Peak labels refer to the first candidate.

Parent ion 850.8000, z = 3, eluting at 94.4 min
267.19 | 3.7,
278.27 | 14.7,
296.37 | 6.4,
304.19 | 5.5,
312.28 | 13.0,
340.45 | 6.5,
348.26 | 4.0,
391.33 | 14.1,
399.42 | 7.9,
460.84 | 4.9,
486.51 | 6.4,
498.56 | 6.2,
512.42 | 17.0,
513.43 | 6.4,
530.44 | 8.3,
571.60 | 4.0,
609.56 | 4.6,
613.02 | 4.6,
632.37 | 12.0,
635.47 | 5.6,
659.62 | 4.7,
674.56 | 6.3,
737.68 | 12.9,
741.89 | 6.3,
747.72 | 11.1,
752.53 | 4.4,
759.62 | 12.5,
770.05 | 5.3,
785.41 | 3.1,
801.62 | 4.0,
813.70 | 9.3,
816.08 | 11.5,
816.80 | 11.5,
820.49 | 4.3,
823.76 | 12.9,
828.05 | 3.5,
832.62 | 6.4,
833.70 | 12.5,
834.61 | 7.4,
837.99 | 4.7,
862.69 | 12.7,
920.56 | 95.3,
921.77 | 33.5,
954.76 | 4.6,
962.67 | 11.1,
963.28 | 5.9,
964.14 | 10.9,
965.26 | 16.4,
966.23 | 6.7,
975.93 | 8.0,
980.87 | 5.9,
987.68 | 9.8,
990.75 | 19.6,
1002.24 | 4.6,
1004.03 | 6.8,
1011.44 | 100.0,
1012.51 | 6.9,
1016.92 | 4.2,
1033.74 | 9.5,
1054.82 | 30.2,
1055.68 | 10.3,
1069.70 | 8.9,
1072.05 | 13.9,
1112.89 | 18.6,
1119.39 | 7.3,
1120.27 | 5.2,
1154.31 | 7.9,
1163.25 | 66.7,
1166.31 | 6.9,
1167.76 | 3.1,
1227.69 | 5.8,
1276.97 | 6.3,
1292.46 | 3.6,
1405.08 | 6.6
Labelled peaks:
| m/z | ion |
|---|---|
| 920.56 | y(8) |
| 460.84 | y(8)++ |
| 1033.74 | y(9) |
| 962.67 | y(17)++ |
| 1011.44 | y(18)++ |
| 1054.82 | y(19)++ |
| 1119.39 | y(20)++ |
| 530.44 | b(5) |
| 759.62 | b(14)++ |
| 816.08 | b(15)++ |
| 1072.05 | b(20)++ |
| 391.33 | y(3)-H2O |
| 512.42 | b(5)-H2O |
| 513.43 | b(5)-H2O M+1 |
Potential peptides:
#1 ILSESPPPARLDIQLPVISDDFK | 90%
Modifications: none
Chemical formula: C116H188N28O36
Error: +1.6 ppm
Bonds covered: 7 of 22
Source protein: Tripartite motif-containing protein 72 (Trim72, Q1XH17)
Taxon: Mus musculus
Measured neutral mass: 2549.378 Da

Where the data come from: organism=Mus musculus. Sample details: strain: C57BL/6J; material: soleus muscle; treatment: spaceflight. The protease here was trypsin. The data come from LTQ Orbitrap Elite. Fragments were measured at unit resolution, so match them within 0.5 m/z.